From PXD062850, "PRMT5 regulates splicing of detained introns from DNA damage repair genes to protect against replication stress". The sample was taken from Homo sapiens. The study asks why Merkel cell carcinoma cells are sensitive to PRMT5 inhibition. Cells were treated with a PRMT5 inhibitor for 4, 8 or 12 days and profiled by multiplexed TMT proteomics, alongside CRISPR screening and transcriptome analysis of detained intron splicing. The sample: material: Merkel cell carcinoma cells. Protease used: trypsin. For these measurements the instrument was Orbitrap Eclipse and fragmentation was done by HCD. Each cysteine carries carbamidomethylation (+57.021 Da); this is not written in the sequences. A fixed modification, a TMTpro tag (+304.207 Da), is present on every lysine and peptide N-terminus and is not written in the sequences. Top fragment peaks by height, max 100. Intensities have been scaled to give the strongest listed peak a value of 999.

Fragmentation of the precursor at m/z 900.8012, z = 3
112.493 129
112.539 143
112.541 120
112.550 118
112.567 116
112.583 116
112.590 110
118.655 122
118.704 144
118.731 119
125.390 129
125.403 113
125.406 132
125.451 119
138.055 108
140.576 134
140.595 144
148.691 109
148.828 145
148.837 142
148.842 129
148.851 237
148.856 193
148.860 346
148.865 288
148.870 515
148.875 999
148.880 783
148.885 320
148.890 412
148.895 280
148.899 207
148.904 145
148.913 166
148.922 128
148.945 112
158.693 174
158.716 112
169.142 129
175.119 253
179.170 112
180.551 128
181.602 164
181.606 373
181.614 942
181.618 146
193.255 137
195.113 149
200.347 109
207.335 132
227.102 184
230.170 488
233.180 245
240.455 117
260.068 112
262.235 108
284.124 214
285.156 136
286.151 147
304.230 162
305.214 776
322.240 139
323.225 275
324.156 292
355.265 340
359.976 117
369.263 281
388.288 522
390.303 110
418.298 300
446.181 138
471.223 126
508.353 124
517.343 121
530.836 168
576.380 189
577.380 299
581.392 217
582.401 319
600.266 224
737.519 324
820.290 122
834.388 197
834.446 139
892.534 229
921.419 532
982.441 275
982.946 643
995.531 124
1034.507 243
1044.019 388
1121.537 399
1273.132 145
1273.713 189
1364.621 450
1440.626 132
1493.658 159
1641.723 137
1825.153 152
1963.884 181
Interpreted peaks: [(175.119, "y1"), (286.151, "y2-NH3"), (305.214, "tag ion"), (369.263, "b1++"), (446.181, "y3-NH3"), (530.836, "b4++"), (737.519, "b1"), (834.388, "y7"), (921.419, "y8"), (982.441, "y18++"), (1034.507, "y9"), (1121.537, "y10"), (1364.621, "y13"), (1493.658, "y14"), (1963.884, "y18")]
Assignment: KPPEFEGGESLSSGNLCQR, firm, 99%
Modifications: only the fixed ones | Molecular formula: C103[13C]14H188N28[15N]4O38S | Calculated monoisotopic mass: 2699.3834 Da | Mass error: -0.6 ppm | Intensity explained: 20% | Protein's organism: Homo sapiens | Precursor neutral mass: 2699.382 Da | Residues whose order the peaks leave open: P2-E4, G7-E9, S13-Q18